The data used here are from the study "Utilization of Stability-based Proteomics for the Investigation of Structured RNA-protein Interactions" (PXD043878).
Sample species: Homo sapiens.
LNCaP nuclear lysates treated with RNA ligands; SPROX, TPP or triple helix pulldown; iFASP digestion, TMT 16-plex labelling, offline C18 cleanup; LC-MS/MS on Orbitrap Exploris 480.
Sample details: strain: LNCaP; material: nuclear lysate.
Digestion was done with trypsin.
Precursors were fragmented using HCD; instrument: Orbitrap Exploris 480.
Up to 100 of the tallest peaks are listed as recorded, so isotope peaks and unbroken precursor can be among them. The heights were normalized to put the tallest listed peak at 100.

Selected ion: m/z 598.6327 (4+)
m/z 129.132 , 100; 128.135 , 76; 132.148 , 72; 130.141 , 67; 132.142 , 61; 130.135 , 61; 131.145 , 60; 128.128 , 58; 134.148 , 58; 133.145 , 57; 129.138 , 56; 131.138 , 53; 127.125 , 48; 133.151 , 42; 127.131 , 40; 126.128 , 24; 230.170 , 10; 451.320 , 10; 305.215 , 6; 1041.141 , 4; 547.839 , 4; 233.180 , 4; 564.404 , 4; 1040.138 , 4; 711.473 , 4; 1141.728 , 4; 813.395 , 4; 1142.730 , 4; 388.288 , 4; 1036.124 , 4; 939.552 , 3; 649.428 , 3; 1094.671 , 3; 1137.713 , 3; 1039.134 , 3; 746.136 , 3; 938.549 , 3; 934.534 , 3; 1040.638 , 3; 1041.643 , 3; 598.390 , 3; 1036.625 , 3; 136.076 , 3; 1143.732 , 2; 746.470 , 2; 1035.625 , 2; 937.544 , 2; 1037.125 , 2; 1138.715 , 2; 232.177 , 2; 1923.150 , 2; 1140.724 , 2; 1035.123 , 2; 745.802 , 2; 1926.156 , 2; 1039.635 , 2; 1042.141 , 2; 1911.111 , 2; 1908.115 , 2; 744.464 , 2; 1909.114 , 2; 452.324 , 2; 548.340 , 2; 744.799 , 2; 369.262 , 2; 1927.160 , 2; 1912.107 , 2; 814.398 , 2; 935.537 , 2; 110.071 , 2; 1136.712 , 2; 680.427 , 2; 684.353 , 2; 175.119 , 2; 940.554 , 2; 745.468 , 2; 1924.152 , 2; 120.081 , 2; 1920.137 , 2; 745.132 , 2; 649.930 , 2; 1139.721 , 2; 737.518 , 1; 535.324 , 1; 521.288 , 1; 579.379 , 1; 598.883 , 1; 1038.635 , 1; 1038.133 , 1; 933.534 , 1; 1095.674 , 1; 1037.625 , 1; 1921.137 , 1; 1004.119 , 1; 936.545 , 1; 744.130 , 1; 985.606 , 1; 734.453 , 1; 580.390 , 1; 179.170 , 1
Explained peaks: tag reporter 129.13; tag reporter 128.14; tag reporter 132.15; tag reporter 130.14; tag reporter 132.14; tag reporter 130.14; tag reporter 131.15; tag reporter 128.13; tag reporter 134.15; tag reporter 133.15; tag reporter 129.14; tag reporter 131.14; tag reporter 127.13; tag reporter 133.15; tag reporter 127.13; tag reporter 126.13; y1 451.32; cleaved tag 305.22; b4^2+ 547.84; y2 564.40; y3 711.47; y6^2+ 649.43; b4 1094.67; y1 isotope 452.32; b4^2+ isotope 548.34; b1^2+ 369.26; immonium F 120.08; y6^2+ isotope 649.93; b1 737.52; b4 isotope 1095.67; int GPK(tmtpro)F 734.45
Assignment: (tmtpro)-K(tmtpro)LEDGPK(tmtpro)FLK(tmtpro) - 0.99
Monoisotopic mass: 2390.5043 Da; Bonds covered: 5 of 9; Precursor neutral mass: 2390.502 Da; Order not shown by the fragments: L2-D4, G5-K7